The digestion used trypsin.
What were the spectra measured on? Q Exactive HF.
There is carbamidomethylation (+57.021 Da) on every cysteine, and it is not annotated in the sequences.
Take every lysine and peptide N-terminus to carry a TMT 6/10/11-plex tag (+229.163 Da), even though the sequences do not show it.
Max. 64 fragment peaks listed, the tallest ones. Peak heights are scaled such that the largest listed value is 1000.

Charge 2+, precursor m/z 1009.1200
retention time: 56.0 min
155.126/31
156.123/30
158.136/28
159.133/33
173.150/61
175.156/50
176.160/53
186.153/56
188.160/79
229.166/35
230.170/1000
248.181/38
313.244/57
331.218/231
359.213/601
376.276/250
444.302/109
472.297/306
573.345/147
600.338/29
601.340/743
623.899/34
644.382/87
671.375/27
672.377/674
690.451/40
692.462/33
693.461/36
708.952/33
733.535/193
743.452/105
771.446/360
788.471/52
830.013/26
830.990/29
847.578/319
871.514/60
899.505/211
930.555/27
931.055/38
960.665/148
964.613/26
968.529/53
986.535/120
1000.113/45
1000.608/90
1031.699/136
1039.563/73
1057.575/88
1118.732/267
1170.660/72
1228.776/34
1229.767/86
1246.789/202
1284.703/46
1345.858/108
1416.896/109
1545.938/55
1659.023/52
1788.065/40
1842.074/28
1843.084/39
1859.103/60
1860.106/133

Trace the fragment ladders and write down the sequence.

The precursor at m/z 1009.1200 with charge 2+ has a neutral mass of 2016.225 Da.

From the C-terminus, the y series, with water plus one proton (19.018) as its origin:
y1 376.276: +357.258 = K(+229.16)
y2 733.535: +357.259 = K(+229.16)
y3 847.578: +114.043 = N
y4 960.665: +113.087 = L/I
y5 1031.699: +71.034 = A
y6 1118.732: +87.033 = S
y7 1246.789: +128.057 = Q
y8 1345.858: +99.069 = V
y9 1416.896: +71.038 = A
y10 1545.938: +129.042 = E
y11 1659.023: +113.085 = L/I
Spacing between the final y ion and MH+: 358.21 = E with the terminal +229.16

The b series is read from the N-terminus and starts from a proton (1.007):
b1 359.213: +358.206 = E with the terminal +229.16
b2 472.297: +113.084 = L/I
b3 601.340: +129.043 = E
b4 672.377: +71.037 = A
b5 771.446: +99.069 = V
b6 899.505: +128.059 = Q
b7 986.535: +87.030 = S
b8 1057.575: +71.040 = A
b9 1170.660: +113.085 = L/I
b10 1284.703: +114.043 = N
Remaining mass between the last b ion and MH+ - H2O: 714.52 = possibly K(+229.16) + K(+229.16)

The matched sequence, ELEAVQSAINKK, has a theoretical mass of 2016.219 Da. Caveat: nothing in these steps tells L from I.

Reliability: 99%
Ion assignments: intact tag = 230.170, a1 = 331.218, b1 = 359.213, y1 = 376.276, a2 = 444.302, b2 = 472.297, a3 = 573.345, b3 = 601.340, y7++ = 623.899, a4 = 644.382, b4 = 672.377, y9++ = 708.952, y2 = 733.535, a5 = 743.452, b5 = 771.446, y11++ = 830.013, y3 = 847.578, a6 = 871.514, b6 = 899.505, y4 = 960.665, b7-H2O = 968.529, b7 = 986.535, p-H2O++ = 1000.113, p-NH3++ = 1000.608, y5 = 1031.699, b8-H2O = 1039.563, b8 = 1057.575, y6 = 1118.732, b9 = 1170.660, y7-H2O = 1228.776, y7-NH3 = 1229.767, y7 = 1246.789, b10 = 1284.703, y8 = 1345.858, y9 = 1416.896, y10 = 1545.938, y11 = 1659.023